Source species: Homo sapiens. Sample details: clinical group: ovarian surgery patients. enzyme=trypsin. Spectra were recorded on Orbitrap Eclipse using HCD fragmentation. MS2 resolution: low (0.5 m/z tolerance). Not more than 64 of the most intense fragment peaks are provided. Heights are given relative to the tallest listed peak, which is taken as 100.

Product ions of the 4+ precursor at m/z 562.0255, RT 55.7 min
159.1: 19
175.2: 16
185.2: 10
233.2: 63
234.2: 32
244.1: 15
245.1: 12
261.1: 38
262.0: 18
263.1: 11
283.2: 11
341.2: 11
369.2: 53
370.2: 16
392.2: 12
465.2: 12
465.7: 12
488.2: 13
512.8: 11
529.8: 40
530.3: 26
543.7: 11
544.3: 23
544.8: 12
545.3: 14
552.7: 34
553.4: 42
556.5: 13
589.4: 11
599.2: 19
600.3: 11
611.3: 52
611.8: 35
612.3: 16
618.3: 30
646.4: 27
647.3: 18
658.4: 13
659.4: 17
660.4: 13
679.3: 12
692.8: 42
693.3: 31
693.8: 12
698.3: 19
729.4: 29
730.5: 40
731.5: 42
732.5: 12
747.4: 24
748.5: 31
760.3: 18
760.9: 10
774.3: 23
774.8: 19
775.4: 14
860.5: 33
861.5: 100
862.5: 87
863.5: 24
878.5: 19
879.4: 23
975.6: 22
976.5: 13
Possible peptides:
  RRALGNNFYEYYVDDPPR (fairly confident)
Modifications: none; Chemical formula: C101H145N29O30; Calculated mass: 2244.0712 Da; Precursor error: +0.7 ppm; Intensity explained: 23%; Backbone bonds with an ion: 6 of 17; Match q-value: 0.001; Precursor neutral mass: 2244.073 Da; Stretches of unproven order: R1-E10
Ions assigned:
| m/z | ion |
|---|---|
| 175.2 | y1 |
| 369.2 | y3 |
| 185.2 | y3 2+ |
| 599.2 | y5 |
| 698.3 | y6 |
| 861.5 | y7 |
| 512.8 | y8 2+ |
| 611.3 | b10 2+ |
| 692.8 | b11 2+ |
| 774.3 | b12 2+ |
| 370.2 | y3 isotope |